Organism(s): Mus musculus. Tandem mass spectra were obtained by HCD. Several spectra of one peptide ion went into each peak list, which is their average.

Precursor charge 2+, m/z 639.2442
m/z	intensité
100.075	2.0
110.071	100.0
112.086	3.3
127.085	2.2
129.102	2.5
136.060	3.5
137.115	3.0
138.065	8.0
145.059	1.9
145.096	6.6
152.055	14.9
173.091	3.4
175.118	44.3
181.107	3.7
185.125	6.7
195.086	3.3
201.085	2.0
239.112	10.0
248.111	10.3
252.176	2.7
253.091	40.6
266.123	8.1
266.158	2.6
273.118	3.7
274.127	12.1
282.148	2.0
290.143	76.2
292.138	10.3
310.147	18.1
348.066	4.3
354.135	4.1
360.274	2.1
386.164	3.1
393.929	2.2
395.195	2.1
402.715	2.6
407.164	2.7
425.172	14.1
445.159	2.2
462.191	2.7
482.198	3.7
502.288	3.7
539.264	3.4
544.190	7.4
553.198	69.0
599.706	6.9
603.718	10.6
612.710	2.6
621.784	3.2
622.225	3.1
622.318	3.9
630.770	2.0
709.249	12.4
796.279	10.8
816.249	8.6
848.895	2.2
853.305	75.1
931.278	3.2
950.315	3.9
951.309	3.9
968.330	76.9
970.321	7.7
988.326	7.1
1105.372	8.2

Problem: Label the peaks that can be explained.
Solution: 175.12 -> y1 +R; 290.14 -> y2 +D; 462.19 -> y4 +GD; 622.23 -> y5 +C[Carbamidomethyl]; 709.25 -> y6 +S; 796.28 -> y7 +S; 853.31 -> y8 +G; 968.33 -> y9 +D; 1105.37 -> y10 +H; 553.20 -> y10^2; 603.72 -> y11^2 +T; 173.09 -> b2 +AT; 310.15 -> b3 +H; 425.17 -> b4 +D; 482.20 -> b5 +G; 988.33 -> b10; 273.12 -> y2-NH3; 445.16 -> y4-NH3; 950.32 -> y9-H2O; 951.31 -> y9-NH3; 544.19 -> y10-H2O^2; 292.14 -> b3-H2O; 407.16 -> b4-H2O; 970.32 -> b10-H2O; 145.10 -> a2; 282.15 -> a3; 145.06 -> int. GS; 239.11 -> int. TH; 253.09 -> int. HD; 354.14 -> int. THD; 110.07 -> immonium H; 112.09 -> immonium R-NH3

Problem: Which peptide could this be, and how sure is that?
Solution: ATHDGSSC[Carbamidomethyl]GDDR
ID confidence: confident

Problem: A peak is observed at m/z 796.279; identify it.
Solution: m/z 796.279 is y7: the last 7 residues (SSCGDDR), charge 1+.

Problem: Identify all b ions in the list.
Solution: b2, b3, b4, b5 and b10.